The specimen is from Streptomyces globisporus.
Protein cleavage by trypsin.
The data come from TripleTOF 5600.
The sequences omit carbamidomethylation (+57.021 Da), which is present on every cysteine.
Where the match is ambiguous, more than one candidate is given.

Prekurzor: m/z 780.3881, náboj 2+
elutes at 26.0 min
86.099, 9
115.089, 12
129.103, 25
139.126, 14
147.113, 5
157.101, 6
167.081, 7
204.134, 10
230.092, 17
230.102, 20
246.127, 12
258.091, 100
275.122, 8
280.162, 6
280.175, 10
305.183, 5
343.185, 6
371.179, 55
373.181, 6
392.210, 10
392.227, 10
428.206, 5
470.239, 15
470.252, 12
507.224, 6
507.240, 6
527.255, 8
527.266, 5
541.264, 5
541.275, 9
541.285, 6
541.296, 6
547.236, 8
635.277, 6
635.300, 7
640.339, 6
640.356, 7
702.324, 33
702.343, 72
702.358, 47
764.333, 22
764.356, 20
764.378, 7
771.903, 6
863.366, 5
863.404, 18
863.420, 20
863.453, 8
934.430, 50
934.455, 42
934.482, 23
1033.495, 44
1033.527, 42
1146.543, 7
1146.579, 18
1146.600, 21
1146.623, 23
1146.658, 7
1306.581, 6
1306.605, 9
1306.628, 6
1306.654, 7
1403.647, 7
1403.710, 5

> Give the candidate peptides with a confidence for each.
* GVPCIVAVEQDSTGK - 99%

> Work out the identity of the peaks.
{"86.099": "immonium L/I", "129.103": "a2", "147.113": "y1", "204.134": "y2", "305.183": "y3", "392.210": "y4", "507.240": "y5", "527.266": "b5", "635.300": "y6", "702.343": "y13(2+)", "764.333": "y7", "863.404": "y8", "934.455": "y9", "1033.527": "y10", "1146.600": "y11", "1306.628": "y12", "1403.710": "y13"}